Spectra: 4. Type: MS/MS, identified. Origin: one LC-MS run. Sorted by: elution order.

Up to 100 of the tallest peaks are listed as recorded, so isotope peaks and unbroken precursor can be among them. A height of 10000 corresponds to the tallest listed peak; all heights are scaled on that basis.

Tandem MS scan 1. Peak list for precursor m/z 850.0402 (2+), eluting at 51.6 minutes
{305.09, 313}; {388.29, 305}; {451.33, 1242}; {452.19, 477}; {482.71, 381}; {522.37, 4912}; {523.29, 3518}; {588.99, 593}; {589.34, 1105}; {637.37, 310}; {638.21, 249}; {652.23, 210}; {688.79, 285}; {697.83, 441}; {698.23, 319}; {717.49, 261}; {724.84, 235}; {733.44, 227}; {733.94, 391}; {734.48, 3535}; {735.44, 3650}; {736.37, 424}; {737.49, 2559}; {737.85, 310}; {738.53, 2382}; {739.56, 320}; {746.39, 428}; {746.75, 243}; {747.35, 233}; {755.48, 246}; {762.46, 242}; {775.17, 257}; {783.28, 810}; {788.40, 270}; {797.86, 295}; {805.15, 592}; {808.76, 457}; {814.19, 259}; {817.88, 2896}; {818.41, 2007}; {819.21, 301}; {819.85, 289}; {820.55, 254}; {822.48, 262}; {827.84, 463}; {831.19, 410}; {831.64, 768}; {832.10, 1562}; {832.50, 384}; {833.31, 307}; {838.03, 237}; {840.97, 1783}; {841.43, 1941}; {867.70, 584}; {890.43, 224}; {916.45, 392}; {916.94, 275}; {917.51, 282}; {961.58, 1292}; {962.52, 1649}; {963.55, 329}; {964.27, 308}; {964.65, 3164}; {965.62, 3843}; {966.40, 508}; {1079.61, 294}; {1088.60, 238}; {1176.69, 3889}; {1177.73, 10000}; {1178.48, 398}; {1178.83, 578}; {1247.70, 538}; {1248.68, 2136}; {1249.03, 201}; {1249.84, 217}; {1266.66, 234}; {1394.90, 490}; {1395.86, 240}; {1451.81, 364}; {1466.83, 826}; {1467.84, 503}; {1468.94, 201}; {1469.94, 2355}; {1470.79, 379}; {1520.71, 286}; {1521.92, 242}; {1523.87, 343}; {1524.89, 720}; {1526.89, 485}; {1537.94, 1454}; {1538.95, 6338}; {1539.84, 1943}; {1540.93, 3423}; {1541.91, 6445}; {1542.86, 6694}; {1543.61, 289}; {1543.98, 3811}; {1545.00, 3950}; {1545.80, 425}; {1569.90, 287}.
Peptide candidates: {"[TMTpro]-K[TMTpro]LNPDAK[TMTpro] with an M+1 precursor": "95%"}
Elemental formula: C58[13C]21H135N13[15N]6O20
Observed mass: 1698.066 Da (M+1 peak)
Matched peaks:
451.33: y1
522.37: y2
637.37: y3
734.48: y4
961.58: y6
737.49: b1
964.65: b3
1176.69: b5
589.34: b5^2+
1247.70: b6
717.49: y4-NH3
841.43: prec-NH3^2+
452.19: y1 M+1

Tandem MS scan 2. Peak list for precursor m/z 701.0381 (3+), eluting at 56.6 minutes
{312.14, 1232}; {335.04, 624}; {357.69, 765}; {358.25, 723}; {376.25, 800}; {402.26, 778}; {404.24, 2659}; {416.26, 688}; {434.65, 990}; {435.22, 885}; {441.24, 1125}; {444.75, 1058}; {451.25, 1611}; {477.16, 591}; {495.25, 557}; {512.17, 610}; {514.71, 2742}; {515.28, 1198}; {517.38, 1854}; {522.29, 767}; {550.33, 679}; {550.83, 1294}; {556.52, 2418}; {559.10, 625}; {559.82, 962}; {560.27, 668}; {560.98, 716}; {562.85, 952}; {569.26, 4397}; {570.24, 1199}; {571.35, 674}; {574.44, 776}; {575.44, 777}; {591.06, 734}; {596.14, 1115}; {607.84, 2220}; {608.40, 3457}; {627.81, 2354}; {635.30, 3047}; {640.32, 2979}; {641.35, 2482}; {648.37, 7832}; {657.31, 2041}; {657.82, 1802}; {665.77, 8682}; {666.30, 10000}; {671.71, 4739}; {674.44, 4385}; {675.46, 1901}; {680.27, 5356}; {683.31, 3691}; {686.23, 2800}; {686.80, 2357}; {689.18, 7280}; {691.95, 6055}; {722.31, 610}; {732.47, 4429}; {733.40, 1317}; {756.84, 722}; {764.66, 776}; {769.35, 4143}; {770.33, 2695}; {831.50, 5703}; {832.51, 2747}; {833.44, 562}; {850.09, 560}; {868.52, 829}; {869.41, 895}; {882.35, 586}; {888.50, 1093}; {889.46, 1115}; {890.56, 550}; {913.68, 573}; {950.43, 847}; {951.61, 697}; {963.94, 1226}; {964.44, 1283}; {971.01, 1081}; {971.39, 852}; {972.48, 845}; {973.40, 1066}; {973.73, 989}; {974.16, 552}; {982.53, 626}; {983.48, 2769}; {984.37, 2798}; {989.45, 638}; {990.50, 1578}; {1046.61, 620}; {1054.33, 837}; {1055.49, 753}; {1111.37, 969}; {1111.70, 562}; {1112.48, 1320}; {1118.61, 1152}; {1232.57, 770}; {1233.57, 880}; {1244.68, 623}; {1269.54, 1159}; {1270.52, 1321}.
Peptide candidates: {"[TMTpro]-VIGTGVGTGADVEAGAEHR with an M+1 precursor": "99%"}
Elemental formula: C82[13C]7H147N25[15N]2O31
Observed mass: 2100.092 Da (M+1 peak)
Matched peaks:
312.14: y2
441.24: y3
512.17: y4
569.26: y5
640.32: y6
769.35: y7
868.52: y8
983.48: y9
1111.37: y11
1269.54: y13
635.30: y13^2+
404.24: b1
517.38: b2
574.44: b3
732.47: b5
831.50: b6
888.50: b7
989.45: b8
1046.61: b9
559.82: b10^2+
1232.57: b11
666.30: b12^2+
550.33: b10-H2O^2+
607.84: b11-H2O^2+
376.25: a1
570.24: y5 M+1
733.40: b5 M+1
832.51: b6 M+1

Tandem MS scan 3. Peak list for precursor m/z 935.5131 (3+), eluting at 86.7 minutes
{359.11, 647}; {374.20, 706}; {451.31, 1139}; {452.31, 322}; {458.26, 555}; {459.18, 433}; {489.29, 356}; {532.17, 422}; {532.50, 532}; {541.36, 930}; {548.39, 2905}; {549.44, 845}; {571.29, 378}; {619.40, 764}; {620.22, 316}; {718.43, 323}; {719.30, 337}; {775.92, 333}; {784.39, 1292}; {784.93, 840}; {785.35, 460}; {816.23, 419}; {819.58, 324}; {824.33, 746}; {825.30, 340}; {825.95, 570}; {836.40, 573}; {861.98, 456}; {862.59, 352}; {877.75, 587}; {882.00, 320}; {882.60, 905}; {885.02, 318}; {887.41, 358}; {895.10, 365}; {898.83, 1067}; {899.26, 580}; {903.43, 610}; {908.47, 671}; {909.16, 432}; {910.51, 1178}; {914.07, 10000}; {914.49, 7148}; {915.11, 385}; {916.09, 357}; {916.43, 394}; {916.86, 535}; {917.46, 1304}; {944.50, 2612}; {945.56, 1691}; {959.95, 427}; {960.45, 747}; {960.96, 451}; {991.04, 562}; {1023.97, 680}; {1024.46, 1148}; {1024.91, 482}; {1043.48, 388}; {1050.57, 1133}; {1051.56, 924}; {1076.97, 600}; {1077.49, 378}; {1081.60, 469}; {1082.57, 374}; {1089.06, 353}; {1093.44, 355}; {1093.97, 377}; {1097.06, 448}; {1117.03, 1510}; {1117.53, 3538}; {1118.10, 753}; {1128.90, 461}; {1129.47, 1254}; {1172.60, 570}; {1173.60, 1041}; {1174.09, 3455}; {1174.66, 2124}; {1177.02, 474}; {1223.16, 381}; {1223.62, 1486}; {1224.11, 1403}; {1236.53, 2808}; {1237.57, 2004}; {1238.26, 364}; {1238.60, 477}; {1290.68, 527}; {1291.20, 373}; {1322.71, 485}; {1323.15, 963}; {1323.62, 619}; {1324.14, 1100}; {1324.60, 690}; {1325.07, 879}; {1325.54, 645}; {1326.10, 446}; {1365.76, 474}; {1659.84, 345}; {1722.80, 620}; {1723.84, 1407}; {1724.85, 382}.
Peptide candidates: {"[TMTpro]-M[Oxidation]TVGDIIGEPFEIHPEVAPK[TMTpro] with an M+1 precursor": "99%"}
Elemental formula: C115[13C]14H205N25[15N]4O37S
Observed mass: 2803.517 Da (M+1 peak)
Matched peaks:
451.31: y1
548.39: y2
619.40: y3
718.43: y4
944.50: y6
1081.60: y7
541.36: y7^2+
784.39: y11^2+
824.33: b5
1050.57: b7
1236.53: b9
1722.80: b13
861.98: b13^2+
1043.48: b16^2+
1117.03: y18-H2O^2+
549.44: y2 M+1
620.22: y3 M+1
825.30: b5 M+1
945.56: y6 M+1
1051.56: b7 M+1
1082.57: y7 M+1
1237.57: b9 M+1

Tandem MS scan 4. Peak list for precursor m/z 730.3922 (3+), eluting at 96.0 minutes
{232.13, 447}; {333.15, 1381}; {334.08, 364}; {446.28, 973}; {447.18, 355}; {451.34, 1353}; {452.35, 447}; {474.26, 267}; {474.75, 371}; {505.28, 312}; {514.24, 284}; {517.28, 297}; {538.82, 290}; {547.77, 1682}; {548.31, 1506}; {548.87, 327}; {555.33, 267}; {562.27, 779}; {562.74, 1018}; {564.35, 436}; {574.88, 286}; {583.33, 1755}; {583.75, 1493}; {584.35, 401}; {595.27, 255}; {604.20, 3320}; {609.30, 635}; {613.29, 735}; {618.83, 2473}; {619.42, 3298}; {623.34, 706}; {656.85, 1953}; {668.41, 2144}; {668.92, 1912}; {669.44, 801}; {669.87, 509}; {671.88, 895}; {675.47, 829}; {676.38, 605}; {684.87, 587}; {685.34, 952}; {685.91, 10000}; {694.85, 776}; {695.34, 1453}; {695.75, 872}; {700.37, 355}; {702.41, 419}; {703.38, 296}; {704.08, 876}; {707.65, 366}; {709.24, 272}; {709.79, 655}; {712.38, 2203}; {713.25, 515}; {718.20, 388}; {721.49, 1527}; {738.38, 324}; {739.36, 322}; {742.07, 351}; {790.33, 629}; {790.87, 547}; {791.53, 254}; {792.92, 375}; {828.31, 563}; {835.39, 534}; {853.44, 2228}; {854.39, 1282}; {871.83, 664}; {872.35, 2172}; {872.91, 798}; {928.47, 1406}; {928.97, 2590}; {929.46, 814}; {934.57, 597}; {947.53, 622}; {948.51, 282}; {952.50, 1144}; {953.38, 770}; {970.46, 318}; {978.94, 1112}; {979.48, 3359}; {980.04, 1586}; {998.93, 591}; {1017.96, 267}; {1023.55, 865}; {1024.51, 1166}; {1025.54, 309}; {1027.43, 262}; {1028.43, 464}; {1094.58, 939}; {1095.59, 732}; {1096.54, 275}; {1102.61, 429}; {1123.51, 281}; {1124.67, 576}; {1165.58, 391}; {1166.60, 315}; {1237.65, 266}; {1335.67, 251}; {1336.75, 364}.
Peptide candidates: {"[TMTpro]-SIGLSGQFAAVDEYLTGR with an M+1 precursor": "99%"}
Elemental formula: C91[13C]7H155N23[15N]2O31
Observed mass: 2188.155 Da (M+1 peak)
Matched peaks:
232.13: y2
333.15: y3
446.28: y4
609.30: y5
738.38: y6
853.44: y7
952.50: y8
1023.55: y9
547.77: y10^2+
685.34: y12^2+
505.28: b2
562.27: b3
675.47: b4
947.53: b7
1165.58: b9
583.33: b9^2+
618.83: b10^2+
1335.67: b11
668.41: b11^2+
872.35: b14^2+
928.97: b15^2+
979.48: b16^2+
835.39: y7-H2O
934.57: y8-H2O
1094.58: y10 or b8
447.18: y4 M+1
854.39: y7 M+1
948.51: b7 M+1
953.38: y8 M+1
1166.60: b9 M+1

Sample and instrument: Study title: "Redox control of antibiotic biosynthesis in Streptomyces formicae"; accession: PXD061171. The analysed material came from Streptomyces formicae. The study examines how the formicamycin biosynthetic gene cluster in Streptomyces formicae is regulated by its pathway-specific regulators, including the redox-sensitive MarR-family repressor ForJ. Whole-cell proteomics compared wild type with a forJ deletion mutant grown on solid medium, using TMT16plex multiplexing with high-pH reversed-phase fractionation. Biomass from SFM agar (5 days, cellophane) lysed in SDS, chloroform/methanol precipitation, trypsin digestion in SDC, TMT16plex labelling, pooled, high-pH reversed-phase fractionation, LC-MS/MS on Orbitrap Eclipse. For digestion, trypsin was used. Acquisition details: instrument Orbitrap Eclipse, fragmentation CID. Fragments were measured at unit resolution, so match them within 0.5 m/z.